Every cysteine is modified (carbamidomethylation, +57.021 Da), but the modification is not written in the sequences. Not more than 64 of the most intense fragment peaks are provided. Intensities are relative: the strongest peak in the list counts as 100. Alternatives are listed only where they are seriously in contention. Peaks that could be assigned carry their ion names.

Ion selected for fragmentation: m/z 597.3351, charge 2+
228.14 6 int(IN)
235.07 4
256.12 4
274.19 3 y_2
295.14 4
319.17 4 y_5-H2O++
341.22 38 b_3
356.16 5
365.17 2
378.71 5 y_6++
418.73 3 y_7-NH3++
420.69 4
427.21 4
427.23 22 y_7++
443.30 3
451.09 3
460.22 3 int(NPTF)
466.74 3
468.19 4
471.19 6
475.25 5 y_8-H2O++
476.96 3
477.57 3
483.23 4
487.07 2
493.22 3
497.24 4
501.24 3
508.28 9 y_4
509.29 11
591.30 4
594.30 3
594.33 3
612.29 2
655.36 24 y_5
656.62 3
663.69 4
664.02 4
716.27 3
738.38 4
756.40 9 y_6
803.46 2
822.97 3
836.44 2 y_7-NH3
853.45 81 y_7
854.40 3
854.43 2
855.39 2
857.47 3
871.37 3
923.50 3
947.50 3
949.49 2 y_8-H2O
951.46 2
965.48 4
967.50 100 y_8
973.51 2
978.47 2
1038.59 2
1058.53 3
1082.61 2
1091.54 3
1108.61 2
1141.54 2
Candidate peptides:
  LINPTFSFVR [99%]
Modifications: none | Mass error: -4.0 ppm | Intensity explained: 67% | From protein: Protein involved in gliding motility SprD (SAMN05444388_108159, A0A1M5RII7) | Species: Flavobacterium johnsoniae | Peptide ends: one end was not made by the enzyme

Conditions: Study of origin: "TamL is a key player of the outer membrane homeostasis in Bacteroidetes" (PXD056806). Source organism: Flavobacterium johnsoniae. Sample details: medium: CYE medium. Protease used: trypsin. The peptides were measured on timsTOF Pro.